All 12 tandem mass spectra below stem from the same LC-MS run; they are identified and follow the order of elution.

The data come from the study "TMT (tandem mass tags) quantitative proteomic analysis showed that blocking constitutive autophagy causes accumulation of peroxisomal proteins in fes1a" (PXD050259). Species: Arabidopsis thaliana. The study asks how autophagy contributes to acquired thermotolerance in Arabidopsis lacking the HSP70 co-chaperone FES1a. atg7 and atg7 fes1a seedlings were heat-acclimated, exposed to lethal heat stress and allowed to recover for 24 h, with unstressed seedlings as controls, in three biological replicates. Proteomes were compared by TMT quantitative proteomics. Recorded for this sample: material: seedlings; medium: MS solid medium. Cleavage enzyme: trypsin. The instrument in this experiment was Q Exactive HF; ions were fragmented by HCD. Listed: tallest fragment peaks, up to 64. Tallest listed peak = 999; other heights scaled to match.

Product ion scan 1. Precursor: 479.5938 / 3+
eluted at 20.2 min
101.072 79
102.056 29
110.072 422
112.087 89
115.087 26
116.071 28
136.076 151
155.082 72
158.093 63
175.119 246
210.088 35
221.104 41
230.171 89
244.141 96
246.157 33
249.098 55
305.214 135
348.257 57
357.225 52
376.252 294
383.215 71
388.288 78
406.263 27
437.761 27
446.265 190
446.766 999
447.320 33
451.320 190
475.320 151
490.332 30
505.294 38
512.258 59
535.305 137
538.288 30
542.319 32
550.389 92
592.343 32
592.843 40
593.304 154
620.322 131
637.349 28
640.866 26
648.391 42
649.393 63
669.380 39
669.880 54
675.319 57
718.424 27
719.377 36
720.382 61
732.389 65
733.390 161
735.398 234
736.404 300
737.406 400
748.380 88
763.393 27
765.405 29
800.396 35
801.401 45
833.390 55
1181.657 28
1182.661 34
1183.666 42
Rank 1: (tmtpro)-AVQGTYEHAR with an M+1 precursor 99%
Modified residues: a TMTpro tag on the N-terminus
Formula: C56[13C]7H99N17[15N]2O19
Calculated monoisotopic mass: 1434.7540 Da
Precursor neutral mass: 1435.760 Da (M+1 peak)
Explained peaks:
101.072 79 immonium Q
102.056 29 immonium E
110.072 422 immonium H
112.087 89 immonium R-NH3
115.087 26 none
116.071 28 none
136.076 151 immonium Y
155.082 72 none
158.093 63 y1-NH3
175.119 246 y1
210.088 35 none
221.104 41 none
230.171 89 none
244.141 96 none
246.157 33 y2
249.098 55 none
305.214 135 whole tag
348.257 57 a1
357.225 52 none
376.252 294 b1
383.215 71 y3
388.288 78 none
406.263 27 none
437.761 27 none
446.265 190 none
446.766 999 none
447.320 33 none
451.320 190 none
475.320 151 b2
490.332 30 none
505.294 38 none
512.258 59 y4
535.305 137 none
538.288 30 none
542.319 32 none
550.389 92 none
592.343 32 none
592.843 40 none
593.304 154 none
620.322 131 none
637.349 28 none
640.866 26 none
648.391 42 none
649.393 63 none
669.380 39 none
669.880 54 none
675.319 57 y5
718.424 27 none
719.377 36 none
720.382 61 none
732.389 65 none
733.390 161 none
735.398 234 none
736.404 300 none
737.406 400 none
748.380 88 none
763.393 27 none
765.405 29 none
800.396 35 none
801.401 45 none
833.390 55 y7
1181.657 28 none
1182.661 34 none
1183.666 42 none

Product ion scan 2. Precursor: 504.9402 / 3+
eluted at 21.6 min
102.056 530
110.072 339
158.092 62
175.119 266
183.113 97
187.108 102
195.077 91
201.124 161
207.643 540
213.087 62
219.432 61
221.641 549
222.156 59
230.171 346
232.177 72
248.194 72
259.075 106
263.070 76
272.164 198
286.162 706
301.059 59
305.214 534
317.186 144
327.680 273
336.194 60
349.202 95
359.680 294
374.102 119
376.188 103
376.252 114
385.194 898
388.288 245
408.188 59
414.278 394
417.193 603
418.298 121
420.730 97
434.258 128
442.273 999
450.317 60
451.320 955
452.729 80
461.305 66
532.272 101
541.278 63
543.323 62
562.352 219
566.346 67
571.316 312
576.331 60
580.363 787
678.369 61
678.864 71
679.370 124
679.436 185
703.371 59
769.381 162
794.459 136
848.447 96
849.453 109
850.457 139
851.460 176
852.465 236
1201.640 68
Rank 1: (tmtpro)-HEM(ox)DVEK(tmtpro) with an M+1 precursor 99%
Modified residues: a TMTpro tag on the N-terminus, oxidation on M3 and a TMTpro tag on K7
Formula: C52[13C]14H108N12[15N]4O21S
Calculated monoisotopic mass: 1510.7947 Da
Precursor neutral mass: 1511.799 Da (M+1 peak)
Explained peaks:
102.056 530 immonium E
110.072 339 immonium H
158.092 62 none
175.119 266 none
183.113 97 none
187.108 102 none
195.077 91 none
201.124 161 none
207.643 540 none
213.087 62 none
219.432 61 none
221.641 549 b1 2+
222.156 59 none
230.171 346 none
232.177 72 none
248.194 72 none
259.075 106 none
263.070 76 int. M(ox)D
272.164 198 none
286.162 706 b2 2+
301.059 59 none
305.214 534 whole tag
317.186 144 none
327.680 273 none
336.194 60 none
349.202 95 none
359.680 294 b3 2+
374.102 119 none
376.188 103 none
376.252 114 none
385.194 898 none
388.288 245 none
408.188 59 b4-H2O 2+
414.278 394 a1
417.193 603 b4 2+
418.298 121 none
420.730 97 none
434.258 128 none
442.273 999 b1
450.317 60 none
451.320 955 y1
452.729 80 none
461.305 66 none
532.272 101 none
541.278 63 none
543.323 62 a2
562.352 219 y2-H2O
566.346 67 none
571.316 312 b2
576.331 60 none
580.363 787 y2
678.369 61 none
678.864 71 none
679.370 124 none
679.436 185 y3
703.371 59 none
769.381 162 b4-CH4SO
794.459 136 y4
848.447 96 none
849.453 109 none
850.457 139 none
851.460 176 none
852.465 236 none
1201.640 68 none

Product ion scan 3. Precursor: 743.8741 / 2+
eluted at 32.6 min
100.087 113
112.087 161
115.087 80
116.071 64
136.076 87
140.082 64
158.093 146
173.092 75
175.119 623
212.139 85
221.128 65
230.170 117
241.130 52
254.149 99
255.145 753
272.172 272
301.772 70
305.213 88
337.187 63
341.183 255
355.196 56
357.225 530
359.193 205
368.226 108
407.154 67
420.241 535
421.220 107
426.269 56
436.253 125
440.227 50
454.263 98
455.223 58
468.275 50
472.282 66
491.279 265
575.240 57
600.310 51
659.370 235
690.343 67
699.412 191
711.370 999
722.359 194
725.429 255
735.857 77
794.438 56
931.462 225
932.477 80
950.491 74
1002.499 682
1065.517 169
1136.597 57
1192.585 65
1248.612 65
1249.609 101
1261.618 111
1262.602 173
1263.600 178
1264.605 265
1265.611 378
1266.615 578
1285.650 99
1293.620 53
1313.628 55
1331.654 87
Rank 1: (tmtpro)-DAPAYGADVM(ox)R with an M+1 precursor 99%
Modified residues: a TMTpro tag on the N-terminus and oxidation on M10
Formula: C57[13C]7H101N15[15N]2O21S
Calculated monoisotopic mass: 1484.7254 Da
Precursor neutral mass: 1485.734 Da (M+1 peak)
Explained peaks:
100.087 113 none
112.087 161 immonium R-NH3
115.087 80 none
116.071 64 none
136.076 87 immonium Y
140.082 64 none
158.093 146 y1-NH3
173.092 75 none
175.119 623 y1
212.139 85 none
221.128 65 none
230.170 117 none
241.130 52 none
254.149 99 none
255.145 753 none
272.172 272 none
301.772 70 none
305.213 88 whole tag
337.187 63 none
341.183 255 none
355.196 56 none
357.225 530 y3-CH4SO
359.193 205 none
368.226 108 none
407.154 67 int. YGAD
420.241 535 b1
421.220 107 y3
426.269 56 none
436.253 125 none
440.227 50 none
454.263 98 none
455.223 58 none
468.275 50 none
472.282 66 none
491.279 265 b2
575.240 57 none
600.310 51 y6-CH4SO
659.370 235 b4
690.343 67 none
699.412 191 none
711.370 999 parent-CH4SO 2+
722.359 194 none
725.429 255 none
735.857 77 none
794.438 56 none
931.462 225 y9-CH4SO
932.477 80 b7-H2O
950.491 74 b7
1002.499 682 y10-CH4SO
1065.517 169 b8
1136.597 57 none
1192.585 65 none
1248.612 65 none
1249.609 101 none
1261.618 111 none
1262.602 173 none
1263.600 178 none
1264.605 265 none
1265.611 378 none
1266.615 578 none
1285.650 99 none
1293.620 53 b10-H2O
1313.628 55 none
1331.654 87 none

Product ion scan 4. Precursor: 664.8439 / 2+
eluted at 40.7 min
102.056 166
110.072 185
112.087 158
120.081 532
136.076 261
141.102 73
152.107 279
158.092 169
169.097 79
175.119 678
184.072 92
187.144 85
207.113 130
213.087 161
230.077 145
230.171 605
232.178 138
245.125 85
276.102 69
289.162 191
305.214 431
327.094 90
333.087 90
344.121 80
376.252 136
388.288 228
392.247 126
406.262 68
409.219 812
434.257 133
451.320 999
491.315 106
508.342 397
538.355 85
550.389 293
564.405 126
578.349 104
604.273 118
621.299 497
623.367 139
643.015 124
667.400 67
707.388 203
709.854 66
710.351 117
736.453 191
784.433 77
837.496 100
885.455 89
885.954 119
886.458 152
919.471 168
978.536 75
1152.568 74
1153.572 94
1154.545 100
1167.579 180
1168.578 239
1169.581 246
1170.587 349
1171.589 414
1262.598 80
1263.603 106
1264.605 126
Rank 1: (tmtpro)-SVSEPDFSR with an M+1 precursor 99%
Modified residues: a TMTpro tag on the N-terminus
Formula: C51[13C]7H91N13[15N]2O20
Calculated monoisotopic mass: 1326.6740 Da
Precursor neutral mass: 1327.673 Da (M+1 peak)
Explained peaks:
102.056 166 immonium E
110.072 185 none
112.087 158 immonium R-NH3
120.081 532 immonium F
136.076 261 none
141.102 73 none
152.107 279 none
158.092 169 y1-NH3
169.097 79 none
175.119 678 y1
184.072 92 none
187.144 85 none
207.113 130 none
213.087 161 none
230.077 145 none
230.171 605 none
232.178 138 none
245.125 85 y2-NH3
276.102 69 none
289.162 191 none
305.214 431 whole tag
327.094 90 none
333.087 90 none
344.121 80 none
376.252 136 none
388.288 228 none
392.247 126 b1
406.262 68 none
409.219 812 y3
434.257 133 none
451.320 999 none
491.315 106 b2
508.342 397 none
538.355 85 none
550.389 293 none
564.405 126 none
578.349 104 b3
604.273 118 y5-NH3
621.299 497 y5
623.367 139 none
643.015 124 none
667.400 67 none
707.388 203 b4
709.854 66 none
710.351 117 none
736.453 191 none
784.433 77 none
837.496 100 none
885.455 89 none
885.954 119 none
886.458 152 none
919.471 168 b6
978.536 75 none
1152.568 74 none
1153.572 94 b8
1154.545 100 none
1167.579 180 none
1168.578 239 none
1169.581 246 none
1170.587 349 none
1171.589 414 none
1262.598 80 none
1263.603 106 none
1264.605 126 none

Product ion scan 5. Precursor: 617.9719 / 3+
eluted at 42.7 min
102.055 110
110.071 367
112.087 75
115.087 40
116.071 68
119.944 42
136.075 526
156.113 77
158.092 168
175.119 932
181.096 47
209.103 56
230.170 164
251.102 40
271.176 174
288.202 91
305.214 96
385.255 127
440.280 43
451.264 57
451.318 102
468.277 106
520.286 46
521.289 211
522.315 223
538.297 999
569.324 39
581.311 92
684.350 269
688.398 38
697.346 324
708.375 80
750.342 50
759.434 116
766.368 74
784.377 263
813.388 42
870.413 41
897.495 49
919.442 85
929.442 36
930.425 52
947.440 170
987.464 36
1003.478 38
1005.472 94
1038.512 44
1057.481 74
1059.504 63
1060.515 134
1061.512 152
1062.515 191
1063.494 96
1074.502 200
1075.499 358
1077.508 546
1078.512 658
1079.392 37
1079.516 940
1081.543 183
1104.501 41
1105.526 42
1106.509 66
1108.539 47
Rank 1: (tmtpro)-TDYEGC(cam)IADHPIR with an M+1 precursor 99%
Modified residues: a TMTpro tag on the N-terminus and carbamidomethylation on C6
Formula: C73[13C]7H124N20[15N]2O26S
Calculated monoisotopic mass: 1849.8953 Da
Precursor neutral mass: 1850.894 Da (M+1 peak)
Explained peaks:
102.055 110 immonium E
110.071 367 immonium H
112.087 75 immonium R-NH3
115.087 40 none
116.071 68 none
119.944 42 none
136.075 526 immonium Y
156.113 77 none
158.092 168 y1-NH3
175.119 932 y1
181.096 47 none
209.103 56 none
230.170 164 none
251.102 40 none
271.176 174 y2-NH3
288.202 91 y2
305.214 96 whole tag
385.255 127 y3
440.280 43 none
451.264 57 none
451.318 102 none
468.277 106 none
520.286 46 none
521.289 211 b2
522.315 223 y4
538.297 999 none
569.324 39 none
581.311 92 none
684.350 269 b3
688.398 38 none
697.346 324 none
708.375 80 y6
750.342 50 none
759.434 116 none
766.368 74 none
784.377 263 none
813.388 42 b4
870.413 41 b5
897.495 49 none
919.442 85 none
929.442 36 none
930.425 52 none
947.440 170 none
987.464 36 none
1003.478 38 none
1005.472 94 none
1038.512 44 y9
1057.481 74 none
1059.504 63 none
1060.515 134 none
1061.512 152 none
1062.515 191 none
1063.494 96 none
1074.502 200 none
1075.499 358 none
1077.508 546 none
1078.512 658 none
1079.392 37 none
1079.516 940 none
1081.543 183 none
1104.501 41 none
1105.526 42 none
1106.509 66 none
1108.539 47 none

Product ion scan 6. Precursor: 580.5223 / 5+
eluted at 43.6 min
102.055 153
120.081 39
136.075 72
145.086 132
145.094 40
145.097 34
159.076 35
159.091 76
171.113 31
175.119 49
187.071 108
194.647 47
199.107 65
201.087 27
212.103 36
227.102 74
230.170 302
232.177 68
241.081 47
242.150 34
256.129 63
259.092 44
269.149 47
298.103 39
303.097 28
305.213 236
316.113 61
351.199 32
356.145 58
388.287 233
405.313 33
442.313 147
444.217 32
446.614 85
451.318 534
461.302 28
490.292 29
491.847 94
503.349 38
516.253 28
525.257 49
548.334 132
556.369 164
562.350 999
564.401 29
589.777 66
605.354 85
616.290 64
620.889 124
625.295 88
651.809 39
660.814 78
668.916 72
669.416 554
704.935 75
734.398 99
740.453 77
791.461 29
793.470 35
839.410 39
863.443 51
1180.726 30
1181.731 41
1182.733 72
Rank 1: K(tmtpro)DGEEGEEAAVAAPEEVK(tmtpro)K(tmtpro) 98%
Modified residues: a TMTpro tag on K1, a TMTpro tag on K18 and a TMTpro tag on K19
Formula: C107[13C]21H211N25[15N]6O43
Calculated monoisotopic mass: 2897.5804 Da
Precursor neutral mass: 2897.575 Da
Explained peaks:
102.055 153 immonium E
120.081 39 none
136.075 72 none
145.086 132 none
145.094 40 none
145.097 34 none
159.076 35 int. GE-CO
159.091 76 none
171.113 31 int. AV
175.119 49 none
187.071 108 int. GE
194.647 47 none
199.107 65 int. PE-CO
201.087 27 int. EA
212.103 36 none
227.102 74 int. PE
230.170 302 none
232.177 68 none
241.081 47 int. EE-H2O
242.150 34 int. AAV
256.129 63 none
259.092 44 int. EE
269.149 47 none
298.103 39 int. GEE-H2O
303.097 28 none
305.213 236 whole tag
316.113 61 int. GEE
351.199 32 none
356.145 58 int. PEE
388.287 233 none
405.313 33 a1
442.313 147 y2 2+
444.217 32 none
446.614 85 y6 3+
451.318 534 y1
461.302 28 none
490.292 29 none
491.847 94 y3 2+
503.349 38 none
516.253 28 b7-H2O 2+
525.257 49 b7 2+
548.334 132 b2
556.369 164 y4 2+
562.350 999 none
564.401 29 none
589.777 66 b8 2+
605.354 85 b3
616.290 64 b9-H2O 2+
620.889 124 y5 2+
625.295 88 b9 2+
651.809 39 b10-H2O 2+
660.814 78 b10 2+
668.916 72 none
669.416 554 y6 2+
704.935 75 y7 2+
734.398 99 b4
740.453 77 y8 2+
791.461 29 none
793.470 35 none
839.410 39 none
863.443 51 b5
1180.726 30 none
1181.731 41 none
1182.733 72 none

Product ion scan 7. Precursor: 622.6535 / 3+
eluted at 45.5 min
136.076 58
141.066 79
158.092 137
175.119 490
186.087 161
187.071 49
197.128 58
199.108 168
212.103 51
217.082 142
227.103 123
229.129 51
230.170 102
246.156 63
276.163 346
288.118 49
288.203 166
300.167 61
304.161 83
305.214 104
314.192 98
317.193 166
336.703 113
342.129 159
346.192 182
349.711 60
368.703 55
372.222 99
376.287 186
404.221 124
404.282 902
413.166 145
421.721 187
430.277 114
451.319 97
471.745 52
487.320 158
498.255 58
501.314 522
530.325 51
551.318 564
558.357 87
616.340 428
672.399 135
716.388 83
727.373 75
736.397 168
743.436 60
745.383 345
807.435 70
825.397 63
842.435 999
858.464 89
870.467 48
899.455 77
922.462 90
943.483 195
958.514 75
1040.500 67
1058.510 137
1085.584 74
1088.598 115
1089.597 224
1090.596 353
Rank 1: (tmtpro)-VM(ox)ANADTPEDAIAAR with an M+1 precursor 99%
Modified residues: a TMTpro tag on the N-terminus and oxidation on M2
Formula: C71[13C]7H130N20[15N]2O28S
Calculated monoisotopic mass: 1863.9321 Da
Precursor neutral mass: 1864.939 Da (M+1 peak)
Explained peaks:
136.076 58 none
141.066 79 none
158.092 137 y1-NH3
175.119 490 y1
186.087 161 int. AN
187.071 49 int. AD
197.128 58 none
199.108 168 int. TP
212.103 51 none
217.082 142 int. DT
227.103 123 int. PE
229.129 51 y2-NH3
230.170 102 none
246.156 63 y2
276.163 346 none
288.118 49 int. ADT
288.203 166 none
300.167 61 y3-NH3
304.161 83 none
305.214 104 whole tag
314.192 98 none
317.193 166 y3
336.703 113 none
342.129 159 int. PED
346.192 182 none
349.711 60 none
368.703 55 none
372.222 99 none
376.287 186 a1
404.221 124 none
404.282 902 b1
413.166 145 int. PEDA
421.721 187 y8 2+
430.277 114 y4
451.319 97 none
471.745 52 none
487.320 158 b2-CH4SO
498.255 58 none
501.314 522 y5
530.325 51 none
551.318 564 b2
558.357 87 b3-CH4SO
616.340 428 y6
672.399 135 b4-CH4SO
716.388 83 none
727.373 75 y7-H2O
736.397 168 b4
743.436 60 b5-CH4SO
745.383 345 y7
807.435 70 b5
825.397 63 none
842.435 999 y8
858.464 89 b6-CH4SO
870.467 48 none
899.455 77 none
922.462 90 b6
943.483 195 y9
958.514 75 none
1040.500 67 y10-H2O
1058.510 137 y10
1085.584 74 none
1088.598 115 none
1089.597 224 none
1090.596 353 none

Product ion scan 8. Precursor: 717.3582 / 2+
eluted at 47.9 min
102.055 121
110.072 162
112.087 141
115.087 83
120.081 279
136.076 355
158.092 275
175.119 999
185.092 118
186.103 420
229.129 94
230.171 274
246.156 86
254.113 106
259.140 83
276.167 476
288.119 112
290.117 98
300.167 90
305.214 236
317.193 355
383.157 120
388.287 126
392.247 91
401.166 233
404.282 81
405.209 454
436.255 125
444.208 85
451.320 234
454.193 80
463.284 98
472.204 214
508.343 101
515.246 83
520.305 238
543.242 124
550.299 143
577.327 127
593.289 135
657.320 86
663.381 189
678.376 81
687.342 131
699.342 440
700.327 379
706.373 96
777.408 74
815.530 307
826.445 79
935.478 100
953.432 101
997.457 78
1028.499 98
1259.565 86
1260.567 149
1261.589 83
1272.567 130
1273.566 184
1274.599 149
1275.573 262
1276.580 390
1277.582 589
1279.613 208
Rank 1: (tmtpro)-MNLYSDETR with an M+1 precursor 99%
Modified residues: a TMTpro tag on the N-terminus
Formula: C54[13C]7H98N14[15N]2O21S
Calculated monoisotopic mass: 1431.6989 Da
Precursor neutral mass: 1432.702 Da (M+1 peak)
Explained peaks:
102.055 121 immonium E
110.072 162 none
112.087 141 immonium R-NH3
115.087 83 none
120.081 279 none
136.076 355 immonium Y
158.092 275 y1-NH3
175.119 999 y1
185.092 118 none
186.103 420 none
229.129 94 none
230.171 274 none
246.156 86 none
254.113 106 none
259.140 83 y2-NH3
276.167 476 y2
288.119 112 none
290.117 98 none
300.167 90 none
305.214 236 whole tag
317.193 355 none
383.157 120 none
388.287 126 none
392.247 91 none
401.166 233 none
404.282 81 none
405.209 454 y3
436.255 125 b1
444.208 85 none
451.320 234 none
454.193 80 none
463.284 98 none
472.204 214 none
508.343 101 none
515.246 83 none
520.305 238 none
543.242 124 none
550.299 143 b2
577.327 127 none
593.289 135 none
657.320 86 none
663.381 189 b3
678.376 81 none
687.342 131 none
699.342 440 none
700.327 379 none
706.373 96 none
777.408 74 none
815.530 307 none
826.445 79 b4
935.478 100 none
953.432 101 none
997.457 78 y8
1028.499 98 b6
1259.565 86 none
1260.567 149 none
1261.589 83 none
1272.567 130 none
1273.566 184 none
1274.599 149 none
1275.573 262 none
1276.580 390 none
1277.582 589 none
1279.613 208 none

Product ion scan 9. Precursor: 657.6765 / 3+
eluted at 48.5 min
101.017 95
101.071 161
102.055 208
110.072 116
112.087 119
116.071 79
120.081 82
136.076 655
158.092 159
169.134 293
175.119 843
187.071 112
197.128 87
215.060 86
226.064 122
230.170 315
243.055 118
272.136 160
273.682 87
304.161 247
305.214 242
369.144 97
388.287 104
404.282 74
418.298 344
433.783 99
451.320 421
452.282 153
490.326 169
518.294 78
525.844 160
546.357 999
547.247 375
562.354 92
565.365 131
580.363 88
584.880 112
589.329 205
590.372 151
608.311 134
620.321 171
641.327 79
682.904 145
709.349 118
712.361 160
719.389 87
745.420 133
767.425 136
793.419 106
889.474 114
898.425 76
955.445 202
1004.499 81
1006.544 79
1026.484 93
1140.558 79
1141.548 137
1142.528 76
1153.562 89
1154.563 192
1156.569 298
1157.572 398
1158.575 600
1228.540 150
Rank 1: (tmtpro)-LQPVSDAGGEATTYTR with an M+1 precursor 99%
Modified residues: a TMTpro tag on the N-terminus
Formula: C78[13C]7H137N21[15N]2O30
Calculated monoisotopic mass: 1969.0077 Da
Precursor neutral mass: 1970.008 Da (M+1 peak)
Explained peaks:
101.017 95 none
101.071 161 immonium Q
102.055 208 immonium E
110.072 116 none
112.087 119 immonium R-NH3
116.071 79 none
120.081 82 none
136.076 655 immonium Y
158.092 159 y1-NH3
169.134 293 none
175.119 843 y1
187.071 112 none
197.128 87 none
215.060 86 none
226.064 122 none
230.170 315 none
243.055 118 none
272.136 160 none
273.682 87 none
304.161 247 none
305.214 242 whole tag
369.144 97 none
388.287 104 none
404.282 74 none
418.298 344 b1
433.783 99 none
451.320 421 none
452.282 153 none
490.326 169 none
518.294 78 none
525.844 160 none
546.357 999 b2
547.247 375 none
562.354 92 none
565.365 131 none
580.363 88 none
584.880 112 none
589.329 205 none
590.372 151 none
608.311 134 none
620.321 171 none
641.327 79 y5
682.904 145 none
709.349 118 none
712.361 160 y6
719.389 87 none
745.420 133 none
767.425 136 none
793.419 106 none
889.474 114 none
898.425 76 y8
955.445 202 y9
1004.499 81 none
1006.544 79 none
1026.484 93 y10
1140.558 79 none
1141.548 137 none
1142.528 76 none
1153.562 89 none
1154.563 192 none
1156.569 298 none
1157.572 398 none
1158.575 600 none
1228.540 150 y12

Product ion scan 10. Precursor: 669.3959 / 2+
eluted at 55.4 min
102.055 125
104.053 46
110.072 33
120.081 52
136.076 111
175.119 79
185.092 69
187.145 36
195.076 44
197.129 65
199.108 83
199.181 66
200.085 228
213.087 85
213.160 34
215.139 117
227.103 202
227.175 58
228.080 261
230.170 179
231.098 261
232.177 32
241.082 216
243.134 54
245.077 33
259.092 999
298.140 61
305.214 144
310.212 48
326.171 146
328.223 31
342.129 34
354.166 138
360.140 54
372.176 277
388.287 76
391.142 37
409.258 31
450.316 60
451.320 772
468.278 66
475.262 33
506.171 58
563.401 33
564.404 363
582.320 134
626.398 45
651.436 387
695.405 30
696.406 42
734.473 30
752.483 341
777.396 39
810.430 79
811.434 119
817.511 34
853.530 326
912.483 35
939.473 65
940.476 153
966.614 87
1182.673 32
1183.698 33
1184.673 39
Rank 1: EEILTTSLK(tmtpro) 99%
Modified residues: a TMTpro tag on K9
Formula: C53[13C]7H105N11[15N]2O20
Calculated monoisotopic mass: 1336.7774 Da
Precursor neutral mass: 1336.777 Da
Explained peaks:
102.055 125 a1
104.053 46 none
110.072 33 none
120.081 52 none
136.076 111 none
175.119 79 none
185.092 69 none
187.145 36 int. LT-CO
195.076 44 none
197.129 65 int. LT-H2O
199.108 83 none
199.181 66 int. IL-CO
200.085 228 none
213.087 85 none
213.160 34 none
215.139 117 int. LT
227.103 202 none
227.175 58 int. IL
228.080 261 none
230.170 179 none
231.098 261 a2
232.177 32 none
241.082 216 b2-H2O
243.134 54 int. EI
245.077 33 none
259.092 999 b2
298.140 61 none
305.214 144 whole tag
310.212 48 int. ILT-H2O
326.171 146 none
328.223 31 int. ILT
342.129 34 none
354.166 138 b3-H2O
360.140 54 none
372.176 277 b3
388.287 76 none
391.142 37 none
409.258 31 none
450.316 60 none
451.320 772 y1
468.278 66 none
475.262 33 none
506.171 58 none
563.401 33 none
564.404 363 y2
582.320 134 none
626.398 45 none
651.436 387 y3
695.405 30 none
696.406 42 none
734.473 30 y4-H2O
752.483 341 y4
777.396 39 none
810.430 79 none
811.434 119 none
817.511 34 none
853.530 326 y5
912.483 35 none
939.473 65 none
940.476 153 none
966.614 87 y6
1182.673 32 none
1183.698 33 none
1184.673 39 none

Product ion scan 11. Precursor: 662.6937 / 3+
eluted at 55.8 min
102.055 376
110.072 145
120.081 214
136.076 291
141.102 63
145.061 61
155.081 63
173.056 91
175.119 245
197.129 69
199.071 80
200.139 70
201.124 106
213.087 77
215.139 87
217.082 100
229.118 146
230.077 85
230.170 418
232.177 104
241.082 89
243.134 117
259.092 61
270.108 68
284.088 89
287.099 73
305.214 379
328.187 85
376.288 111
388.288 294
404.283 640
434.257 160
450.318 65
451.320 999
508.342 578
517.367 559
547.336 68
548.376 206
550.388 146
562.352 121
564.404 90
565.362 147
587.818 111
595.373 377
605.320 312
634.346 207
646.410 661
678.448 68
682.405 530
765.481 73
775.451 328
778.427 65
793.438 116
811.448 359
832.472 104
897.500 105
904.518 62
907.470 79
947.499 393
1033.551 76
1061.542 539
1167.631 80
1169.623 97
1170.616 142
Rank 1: (tmtpro)-VLEEGDNIESSGK(tmtpro) with an M+1 precursor 99%
Modified residues: a TMTpro tag on the N-terminus and a TMTpro tag on K13
Formula: C72[13C]14H143N17[15N]4O31
Calculated monoisotopic mass: 1984.0610 Da
Precursor neutral mass: 1985.059 Da (M+1 peak)
Explained peaks:
102.055 376 immonium E
110.072 145 none
120.081 214 none
136.076 291 none
141.102 63 none
145.061 61 int. SG
155.081 63 none
173.056 91 int. GD
175.119 245 none
197.129 69 none
199.071 80 int. ES-H2O
200.139 70 none
201.124 106 none
213.087 77 none
215.139 87 int. LE-CO
217.082 100 int. ES
229.118 146 none
230.077 85 int. DN
230.170 418 none
232.177 104 none
241.082 89 int. EE-H2O
243.134 117 int. LE
259.092 61 int. EE
270.108 68 none
284.088 89 none
287.099 73 int. GDN
305.214 379 whole tag
328.187 85 none
376.288 111 a1
388.288 294 none
404.283 640 b1
434.257 160 none
450.318 65 none
451.320 999 y1
508.342 578 y2
517.367 559 b2
547.336 68 none
548.376 206 none
550.388 146 none
562.352 121 none
564.404 90 none
565.362 147 none
587.818 111 none
595.373 377 y3
605.320 312 none
634.346 207 none
646.410 661 b3
678.448 68 none
682.405 530 y4
765.481 73 none
775.451 328 b4
778.427 65 none
793.438 116 y5-H2O
811.448 359 y5
832.472 104 b5
897.500 105 none
904.518 62 none
907.470 79 none
947.499 393 b6
1033.551 76 a7
1061.542 539 b7
1167.631 80 none
1169.623 97 none
1170.616 142 none

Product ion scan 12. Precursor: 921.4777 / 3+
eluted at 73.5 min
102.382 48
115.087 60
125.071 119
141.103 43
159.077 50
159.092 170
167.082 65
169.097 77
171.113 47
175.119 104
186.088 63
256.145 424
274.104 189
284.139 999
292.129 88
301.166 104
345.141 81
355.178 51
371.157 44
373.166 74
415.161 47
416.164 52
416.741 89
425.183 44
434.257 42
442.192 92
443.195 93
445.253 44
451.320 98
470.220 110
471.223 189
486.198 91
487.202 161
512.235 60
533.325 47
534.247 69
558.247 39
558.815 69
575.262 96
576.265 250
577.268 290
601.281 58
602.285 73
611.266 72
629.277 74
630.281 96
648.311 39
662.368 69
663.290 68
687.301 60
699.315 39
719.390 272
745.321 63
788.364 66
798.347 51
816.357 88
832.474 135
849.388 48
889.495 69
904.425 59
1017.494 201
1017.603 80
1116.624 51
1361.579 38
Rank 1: (tmtpro)-EVEGIGQVVALDNDPASVEAC(cam)QR with an M+2 precursor 85%
Modified residues: a TMTpro tag on the N-terminus and carbamidomethylation on C21
Formula: C109[13C]7H191N31[15N]2O42S
Calculated monoisotopic mass: 2759.3721 Da
Precursor neutral mass: 2761.411 Da (M+2 peak)
Explained peaks:
102.382 48 none
115.087 60 none
125.071 119 none
141.103 43 none
159.077 50 none
159.092 170 none
167.082 65 none
169.097 77 none
171.113 47 none
175.119 104 y1
186.088 63 none
256.145 424 none
274.104 189 none
284.139 999 none
292.129 88 none
301.166 104 none
345.141 81 none
355.178 51 none
371.157 44 int. DPAS
373.166 74 y6-NH3 2+
415.161 47 none
416.164 52 none
416.741 89 none
425.183 44 none
434.257 42 b1
442.192 92 none
443.195 93 none
445.253 44 none
451.320 98 none
470.220 110 none
471.223 189 none
486.198 91 none
487.202 161 none
512.235 60 none
533.325 47 b2
534.247 69 y4
558.247 39 y10-NH3 2+
558.815 69 none
575.262 96 none
576.265 250 none
577.268 290 none
601.281 58 none
602.285 73 none
611.266 72 none
629.277 74 none
630.281 96 none
648.311 39 none
662.368 69 b3
663.290 68 y5
687.301 60 none
699.315 39 none
719.390 272 b4
745.321 63 none
788.364 66 none
798.347 51 none
816.357 88 none
832.474 135 b5
849.388 48 y7
889.495 69 b6
904.425 59 none
1017.494 201 none
1017.603 80 none
1116.624 51 b8
1361.579 38 y12